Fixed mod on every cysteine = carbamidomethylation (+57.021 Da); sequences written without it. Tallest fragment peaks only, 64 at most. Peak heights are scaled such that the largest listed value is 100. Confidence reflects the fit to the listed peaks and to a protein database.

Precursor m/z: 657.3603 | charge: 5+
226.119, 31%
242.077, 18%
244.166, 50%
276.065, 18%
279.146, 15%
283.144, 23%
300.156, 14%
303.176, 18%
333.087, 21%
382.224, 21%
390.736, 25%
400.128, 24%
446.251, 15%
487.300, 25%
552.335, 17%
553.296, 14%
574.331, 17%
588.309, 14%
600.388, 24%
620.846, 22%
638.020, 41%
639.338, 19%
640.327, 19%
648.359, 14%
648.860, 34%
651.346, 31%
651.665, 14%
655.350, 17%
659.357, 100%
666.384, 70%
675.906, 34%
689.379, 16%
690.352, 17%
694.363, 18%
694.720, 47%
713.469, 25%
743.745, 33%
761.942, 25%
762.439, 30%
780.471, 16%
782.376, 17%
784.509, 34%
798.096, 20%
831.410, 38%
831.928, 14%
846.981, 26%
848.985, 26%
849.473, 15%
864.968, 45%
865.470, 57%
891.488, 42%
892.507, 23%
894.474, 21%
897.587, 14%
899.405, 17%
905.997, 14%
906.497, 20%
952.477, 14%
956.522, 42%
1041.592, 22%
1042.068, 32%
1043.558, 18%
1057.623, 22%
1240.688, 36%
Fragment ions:
ion	m/z
b5	552.335
internal PVIEN	553.296
y10²⁺	620.846
y16³⁺	638.020
b6-H2O	648.359
b6	666.384
y18³⁺	694.720
y19³⁺	743.745
y6	780.471
y20³⁺	798.096
y14²⁺	848.985
b8	891.488
y15²⁺	905.997
y15²⁺ 13C	906.497
y16²⁺	956.522
y18²⁺	1041.592
y10	1240.688
Putative peptide: IPVIENPQYFGITNSQLKPDTFVQHIKR
P(correct): 0.90
Not ruled out: n/a
Monoisotopic mass: 3281.7561 Da; Cleavages seen: 10 of 27; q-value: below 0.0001; Precursor neutral mass: 3281.765 Da; Stretches of unproven order: I1-E5, P7-Q8, G11-I12, S15-K18, P19-F22, V23-R28

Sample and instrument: The study's record names Homo sapiens and Mus musculus. The study maps the composition of the excitatory synapse by proteomics of postsynaptic density (PSD) preparations from human iPSC-derived induced neurons and third-trimester fetal human cortex. It also maps the interactors of the neurodevelopmental disorder proteins CUL3 and DDX3X by immunoprecipitation from adult mouse cortex, with IgG as control. Sample details: strain: hiPSC-derived induced neurons; material: induced neurons; time: 3 weeks; extract: postsynaptic density fraction. Protein cleavage by trypsin. Instrument: Q Exactive, HCD.